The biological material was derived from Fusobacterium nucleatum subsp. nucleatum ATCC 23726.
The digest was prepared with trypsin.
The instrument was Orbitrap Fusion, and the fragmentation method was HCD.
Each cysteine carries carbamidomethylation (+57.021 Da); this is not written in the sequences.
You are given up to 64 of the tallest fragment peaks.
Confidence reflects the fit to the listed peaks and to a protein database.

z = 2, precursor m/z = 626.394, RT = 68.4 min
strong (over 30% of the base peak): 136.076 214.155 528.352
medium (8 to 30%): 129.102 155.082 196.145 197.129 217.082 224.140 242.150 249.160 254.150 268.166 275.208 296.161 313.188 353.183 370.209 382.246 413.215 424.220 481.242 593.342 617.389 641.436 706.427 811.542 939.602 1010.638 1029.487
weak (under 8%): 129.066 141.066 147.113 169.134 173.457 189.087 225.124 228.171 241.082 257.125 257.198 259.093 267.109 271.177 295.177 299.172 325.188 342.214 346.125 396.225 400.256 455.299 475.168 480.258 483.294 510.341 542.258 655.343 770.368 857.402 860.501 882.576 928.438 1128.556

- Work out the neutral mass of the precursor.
  It is 1250.773 Da, since (m/z − 1.00728) × 2 gives that value.

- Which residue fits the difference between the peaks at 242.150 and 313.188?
  The distance between the peaks is 71.038, which fits the residue mass of alanine (A), 71.037.

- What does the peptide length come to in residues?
  The peptide is 13 residues long.

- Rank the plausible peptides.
  QLAGAGLIPGVKK
Confidence: 99%

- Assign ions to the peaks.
  y5 at 528.352, a2 at 214.155, y11 at 1010.638, b3-NH3 at 296.161, int(PGV) at 254.150, int(PGVK) at 382.246, y8 at 811.542, y1-H2O at 129.102, b6-NH3 at 481.242, b4-NH3 at 353.183, b2 at 242.150, y2 at 275.208, y10 at 939.602, b7-H2O at 593.342, y6 at 641.436, b8-H2O at 706.427, b5-NH3 at 424.220, prec-H2O(2+) at 617.389, b4 at 370.209, b2-H2O at 224.140, b3 at 313.188, int(PG) at 155.082, int(IPG) at 268.166, y1 at 147.113, int(AG) at 129.066, a4 at 342.214, b2-NH3 at 225.124, y9 at 882.576, int(GAGL) at 299.172, b6-H2O at 480.258, b3-H2O at 295.177, b10-H2O at 860.501, int(VK) at 228.171, y2-H2O at 257.198, int(AGAG) at 257.125

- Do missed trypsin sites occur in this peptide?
  Yes; the enzyme missed 1, after K12.

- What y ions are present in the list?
  y1, y2, y5, y6, y8, y9, y10 and y11.